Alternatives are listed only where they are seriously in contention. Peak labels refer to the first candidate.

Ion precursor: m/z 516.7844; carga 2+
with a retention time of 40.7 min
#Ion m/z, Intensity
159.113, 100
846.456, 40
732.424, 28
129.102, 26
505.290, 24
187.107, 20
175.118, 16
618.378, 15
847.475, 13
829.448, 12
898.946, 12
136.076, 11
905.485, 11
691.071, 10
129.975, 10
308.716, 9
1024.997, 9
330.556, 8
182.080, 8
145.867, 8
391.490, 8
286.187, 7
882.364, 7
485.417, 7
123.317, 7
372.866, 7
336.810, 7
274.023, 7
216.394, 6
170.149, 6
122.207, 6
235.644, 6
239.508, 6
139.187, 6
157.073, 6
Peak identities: 175.118 = y1 | 505.290 = y4 | 618.378 = y5 | 732.424 = y6 | 846.456 = y7 | 187.107 = b2 | 286.187 = y2-NH3 | 159.113 = a2
Leading candidate: SVNNLMAKR
How sure: almost certain
Lower-ranked matches: none found
Elemental formula: C42H77N15O13S
Share of listed intensity explained: 51%
Bond coverage: 5 of 8
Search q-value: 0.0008
Species: Homo sapiens

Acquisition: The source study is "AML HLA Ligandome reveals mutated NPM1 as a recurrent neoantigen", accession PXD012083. Origin (species): Homo sapiens. Recorded for this sample: material: peripheral blood mononuclear cells; clinical group: acute myeloid leukemia; extract: HLA-bound peptides (immunoprecipitation). The experiment did not involve protease digestion of the sample. Fragmented using HCD.